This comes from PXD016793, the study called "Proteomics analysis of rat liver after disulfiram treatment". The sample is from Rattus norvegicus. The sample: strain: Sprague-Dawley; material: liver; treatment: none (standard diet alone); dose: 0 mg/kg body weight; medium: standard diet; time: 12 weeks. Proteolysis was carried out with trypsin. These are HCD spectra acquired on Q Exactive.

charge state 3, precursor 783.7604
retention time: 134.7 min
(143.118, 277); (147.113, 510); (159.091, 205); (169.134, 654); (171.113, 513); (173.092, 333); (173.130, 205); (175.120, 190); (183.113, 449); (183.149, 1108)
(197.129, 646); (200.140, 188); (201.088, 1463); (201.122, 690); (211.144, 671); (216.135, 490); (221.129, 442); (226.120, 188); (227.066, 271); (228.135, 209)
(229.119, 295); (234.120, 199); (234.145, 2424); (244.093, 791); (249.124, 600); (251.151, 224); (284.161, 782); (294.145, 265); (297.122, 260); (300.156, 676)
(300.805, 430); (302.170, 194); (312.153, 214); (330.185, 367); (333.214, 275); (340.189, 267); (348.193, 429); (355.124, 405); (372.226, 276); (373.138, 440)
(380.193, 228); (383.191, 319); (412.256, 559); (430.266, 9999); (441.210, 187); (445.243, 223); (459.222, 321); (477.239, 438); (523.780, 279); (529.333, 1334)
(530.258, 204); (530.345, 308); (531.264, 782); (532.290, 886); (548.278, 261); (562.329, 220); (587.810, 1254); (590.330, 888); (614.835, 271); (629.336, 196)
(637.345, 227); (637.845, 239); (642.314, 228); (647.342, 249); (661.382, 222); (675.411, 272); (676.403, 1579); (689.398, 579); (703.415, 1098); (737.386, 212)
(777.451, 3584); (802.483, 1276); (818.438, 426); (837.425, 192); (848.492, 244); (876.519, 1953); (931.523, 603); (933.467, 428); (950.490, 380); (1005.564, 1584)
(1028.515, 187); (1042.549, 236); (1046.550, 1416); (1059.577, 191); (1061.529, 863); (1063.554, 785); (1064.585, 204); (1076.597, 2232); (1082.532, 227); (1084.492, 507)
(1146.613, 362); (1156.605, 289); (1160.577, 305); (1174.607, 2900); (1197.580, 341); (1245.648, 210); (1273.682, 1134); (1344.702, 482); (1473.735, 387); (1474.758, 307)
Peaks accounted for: y1 = 147.113, y2 = 234.145, y3 = 333.214, y4 = 430.266, y5 = 529.333, y6 = 676.403, y7 = 777.451, y8 = 876.519, y9 = 1005.564, y10 = 1076.597, b2 = 211.144, b5 = 590.330, b6 = 703.415, b7 = 802.483, b8 = 931.523, b9 = 1046.550, b9²⁺ = 523.780, b10 = 1174.607, b10²⁺ = 587.810, b11 = 1273.682, b11²⁺ = 637.345, b13²⁺ = 737.386, y2-H2O = 216.135, y4-H2O = 412.256, y10-NH3 = 1059.577, b10-H2O = 1156.605, a2 = 183.149, a10 = 1146.613, internal-VA-CO = 143.118, internal-VP-CO = 169.134, internal-VA = 171.113, internal-AE-CO = 173.092, internal-VT-CO = 173.130, internal-VT-H2O = 183.113, internal-VP = 197.129, internal-QV-CO = 200.140, internal-AE = 201.088, internal-VT = 201.122, internal-TF-CO = 221.129, internal-QV = 228.135, internal-VE = 229.119, internal-DQ = 244.093, internal-TF = 249.124, internal-HL = 251.151, internal-PVS = 284.161, internal-VAE = 300.156, internal-PLE = 340.189, internal-VTF = 348.193, internal-EDQ-H2O = 355.124, internal-EDQ = 373.138, internal-LEH = 380.193, internal-TFVP = 445.243, internal-PLEHLV = 689.398, b11²⁺+i = 637.845
Proposed sequence: LPLEHLVEDQVAEVTFVPVSK (very high)
Mods: none
Monoisotopic mass: 2348.2628 Da
Intensity explained: 78%
Cleavages seen: 17 of 20
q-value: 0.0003
Organism: Rattus norvegicus
Residues the ladder does not order: L1-P2, L3-H5